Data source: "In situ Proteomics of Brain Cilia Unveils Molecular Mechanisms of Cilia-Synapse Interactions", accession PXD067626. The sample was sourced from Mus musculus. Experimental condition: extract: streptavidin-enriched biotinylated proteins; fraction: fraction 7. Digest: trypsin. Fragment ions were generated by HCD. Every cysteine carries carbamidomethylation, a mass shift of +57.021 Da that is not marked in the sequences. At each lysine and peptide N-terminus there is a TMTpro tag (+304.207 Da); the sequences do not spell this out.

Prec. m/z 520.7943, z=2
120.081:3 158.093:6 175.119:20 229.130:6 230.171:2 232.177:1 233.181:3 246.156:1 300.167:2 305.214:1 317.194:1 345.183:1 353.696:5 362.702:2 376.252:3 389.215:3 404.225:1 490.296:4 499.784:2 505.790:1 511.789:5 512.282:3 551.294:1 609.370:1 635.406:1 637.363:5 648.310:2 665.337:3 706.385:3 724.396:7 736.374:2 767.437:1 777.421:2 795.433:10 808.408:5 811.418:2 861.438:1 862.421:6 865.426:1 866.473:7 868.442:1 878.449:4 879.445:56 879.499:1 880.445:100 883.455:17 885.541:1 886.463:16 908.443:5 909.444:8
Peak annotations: y1 +R 175.119 | y2 +A 246.156 | y3 +A 317.194 | y4 +S 404.225 | y5 +F 551.294 | y6 +N 665.337 | b1 +A 376.252 | b2 +N 490.296 | b3 +F 637.363 | b4 +S 724.396 | b5 +A 795.433 | b6 +A 866.473 | y1-NH3 158.093 | y2-NH3 229.130 | y3-NH3 300.167 | y6-NH3 648.310 | b4-H2O 706.385 | b5-H2O 777.421 | a3 609.370 | a5 767.437 | precursor-H2O++ 511.789 | precursor-NH3++ 512.282 | imm. F 120.081 | whole tag 305.214
Sequences that fit:
1. ANFSAAR (confidence 0.99)
Modified residues: only the fixed ones
Theoretical neutral mass: 1039.5735 Da
Error: +0.5 ppm
Share of listed intensity explained: 29%
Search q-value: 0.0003
Source protein: Sacsin (Sacs, Q9JLC8)
Protein positions: 4459-4465
Species: Mus musculus
Precursor neutral mass: 1039.574 Da